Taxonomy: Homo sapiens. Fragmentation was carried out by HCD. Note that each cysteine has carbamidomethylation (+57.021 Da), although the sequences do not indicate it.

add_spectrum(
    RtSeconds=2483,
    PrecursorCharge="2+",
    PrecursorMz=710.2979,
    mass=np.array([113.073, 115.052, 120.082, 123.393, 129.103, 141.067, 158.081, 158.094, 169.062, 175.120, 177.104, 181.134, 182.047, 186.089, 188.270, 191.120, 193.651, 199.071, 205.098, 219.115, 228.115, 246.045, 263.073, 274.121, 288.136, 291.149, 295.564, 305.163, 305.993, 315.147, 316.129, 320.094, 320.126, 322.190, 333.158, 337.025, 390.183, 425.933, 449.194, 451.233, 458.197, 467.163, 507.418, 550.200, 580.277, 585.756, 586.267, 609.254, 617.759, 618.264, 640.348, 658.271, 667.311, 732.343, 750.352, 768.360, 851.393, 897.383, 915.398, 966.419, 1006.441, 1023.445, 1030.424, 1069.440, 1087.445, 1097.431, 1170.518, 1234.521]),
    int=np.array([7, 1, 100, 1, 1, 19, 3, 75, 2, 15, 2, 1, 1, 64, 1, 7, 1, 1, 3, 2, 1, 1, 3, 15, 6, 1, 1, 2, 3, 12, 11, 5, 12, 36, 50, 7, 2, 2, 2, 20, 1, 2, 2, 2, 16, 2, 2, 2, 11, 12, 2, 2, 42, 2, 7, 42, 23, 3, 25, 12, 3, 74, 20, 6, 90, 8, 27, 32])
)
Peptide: NAFGDM[Oxidation]TSEEFR [0.99]
Mass error: +2.8 ppm
Protein: Procathepsin L (CTSL, P07711)
Protein positions: 78-89
Residues whose order the peaks leave open: N1-A2
Peak labels:
120.082: imm(F)
158.094: a2
169.062: b2-NH3
175.120: y1
177.104: int(FG-CO)
186.089: b2
191.120: int(AF-CO)
205.098: int(FG)
219.115: int(AF)
263.073: int(DM[Oxidation])
305.163: a3
315.147: b3-H2O
316.129: b3-NH3
320.094: int(GDM[Oxidation])
320.126: int(FGD)
322.190: y2
333.158: b3
390.183: b4
449.194: y7-H2O^2+
451.233: y3
458.197: y7^2+
467.163: int(FGDM[Oxidation])
580.277: y4
609.254: y10-NH3^2+
617.759: y10^2+
618.264: y10^2+ isotope
667.311: y5
750.352: y6-H2O
768.360: y6
851.393: y7-CH4SO
897.383: y7-H2O
915.398: y7
966.419: y8-CH4SO
1023.445: y9-CH4SO
1030.424: y8
1069.440: y9-H2O
1087.445: y9
1170.518: y10-CH4SO
1234.521: y10